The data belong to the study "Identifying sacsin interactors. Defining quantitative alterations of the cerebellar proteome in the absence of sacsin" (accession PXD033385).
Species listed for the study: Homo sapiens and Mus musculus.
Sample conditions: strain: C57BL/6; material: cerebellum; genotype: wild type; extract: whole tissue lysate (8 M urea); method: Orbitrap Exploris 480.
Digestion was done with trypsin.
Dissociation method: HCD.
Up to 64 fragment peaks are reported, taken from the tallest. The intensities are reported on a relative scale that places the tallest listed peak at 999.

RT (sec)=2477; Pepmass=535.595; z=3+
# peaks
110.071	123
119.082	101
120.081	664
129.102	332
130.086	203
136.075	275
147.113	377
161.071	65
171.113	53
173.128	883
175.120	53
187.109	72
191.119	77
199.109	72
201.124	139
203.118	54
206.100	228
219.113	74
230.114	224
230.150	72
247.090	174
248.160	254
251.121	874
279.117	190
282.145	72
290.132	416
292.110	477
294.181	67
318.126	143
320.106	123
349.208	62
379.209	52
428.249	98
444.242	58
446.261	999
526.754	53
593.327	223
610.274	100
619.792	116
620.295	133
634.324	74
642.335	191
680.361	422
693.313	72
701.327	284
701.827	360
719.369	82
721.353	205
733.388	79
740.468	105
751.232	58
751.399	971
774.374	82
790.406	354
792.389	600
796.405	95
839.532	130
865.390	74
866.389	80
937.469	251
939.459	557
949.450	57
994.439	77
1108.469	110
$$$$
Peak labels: y1 = 175.120; y3 = 379.209; y5 = 610.274; y8 = 866.389; b5 = 642.335; b7 = 796.405; imm. F = 120.081
Putative peptide: RLWADPGAQAC(+57.02)FGR, probability 90%
PTMs: carbamidomethylation on C11; Elemental formula: C70H105N23O19S; Calculated monoisotopic mass: 1603.7678 Da; Intensity explained: 9%; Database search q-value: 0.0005; Measured neutral mass: 1603.763 Da; Residues the ladder does not order: R1-D5, A8-Q9, A10-C11, F12-G13